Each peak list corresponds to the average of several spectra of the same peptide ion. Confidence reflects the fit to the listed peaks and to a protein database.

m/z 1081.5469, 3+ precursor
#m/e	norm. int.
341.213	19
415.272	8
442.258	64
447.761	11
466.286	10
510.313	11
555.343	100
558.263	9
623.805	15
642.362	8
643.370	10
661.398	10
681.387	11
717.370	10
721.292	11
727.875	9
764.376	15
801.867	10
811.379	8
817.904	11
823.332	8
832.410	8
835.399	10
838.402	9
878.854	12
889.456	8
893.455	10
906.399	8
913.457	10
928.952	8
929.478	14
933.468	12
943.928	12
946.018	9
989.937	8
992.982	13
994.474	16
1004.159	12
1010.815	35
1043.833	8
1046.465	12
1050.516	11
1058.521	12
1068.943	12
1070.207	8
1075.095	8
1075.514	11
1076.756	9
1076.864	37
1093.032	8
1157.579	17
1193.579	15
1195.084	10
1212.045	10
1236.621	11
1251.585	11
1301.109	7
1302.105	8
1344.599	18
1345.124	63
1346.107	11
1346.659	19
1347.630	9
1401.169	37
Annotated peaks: 555.343 (b5), 442.258 (b4), 1401.169 (y24^2), 341.213 (int(NLI)), 929.478 (b9), 992.982 (y16^2), 1058.521 (b10), 1075.514 (precursor-H2O^3), 928.952 (y15^2), 1043.833 (y27^3), 642.362 (b6), 1093.032 (y18^2), 1301.109 (y22^2)
ID: ITNLISTDAESLQQVC[Carbamidomethyl]QQLHSLWSAPFR, probability 0.90
Calculated monoisotopic mass: 3241.6190 Da; Share of listed intensity explained: 32%; Bonds covered: 8 of 27; Order not fixed by the main ion series: T2-L4, T7-A9, S11-L12, Q14-R28

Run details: Sample source (organism): Zea mays. The data were collected using CID fragmentation.